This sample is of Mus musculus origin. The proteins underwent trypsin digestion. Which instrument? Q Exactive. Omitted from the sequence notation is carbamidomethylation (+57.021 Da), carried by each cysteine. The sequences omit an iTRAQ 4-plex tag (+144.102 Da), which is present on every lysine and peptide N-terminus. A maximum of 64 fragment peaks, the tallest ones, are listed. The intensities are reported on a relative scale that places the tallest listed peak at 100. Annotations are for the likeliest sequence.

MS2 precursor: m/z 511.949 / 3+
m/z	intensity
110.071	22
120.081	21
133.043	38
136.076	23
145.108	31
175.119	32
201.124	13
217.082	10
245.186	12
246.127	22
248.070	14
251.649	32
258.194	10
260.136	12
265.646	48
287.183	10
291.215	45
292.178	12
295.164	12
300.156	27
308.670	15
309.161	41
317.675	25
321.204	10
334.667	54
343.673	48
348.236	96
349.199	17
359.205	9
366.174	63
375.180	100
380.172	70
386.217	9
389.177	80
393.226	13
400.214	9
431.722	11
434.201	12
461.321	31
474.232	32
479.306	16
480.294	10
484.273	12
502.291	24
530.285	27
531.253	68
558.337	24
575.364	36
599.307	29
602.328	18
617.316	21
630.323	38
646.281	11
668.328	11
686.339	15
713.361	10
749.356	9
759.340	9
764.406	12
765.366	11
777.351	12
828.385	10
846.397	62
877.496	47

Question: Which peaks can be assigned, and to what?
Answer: 291.215 = y1, 348.236 = y2, 461.321 = y3, 575.364 = y4, 260.136 = b1, 359.205 = b2, 474.232 = b3, 531.253 = b4, 630.323 = b5, 846.397 = b7, 558.337 = y4-NH3, 713.361 = b6-H2O, 828.385 = b7-H2O, 602.328 = a5, 145.108 = tag ion

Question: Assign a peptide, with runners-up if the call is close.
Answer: DVDGVTDINLGK - firm, 99%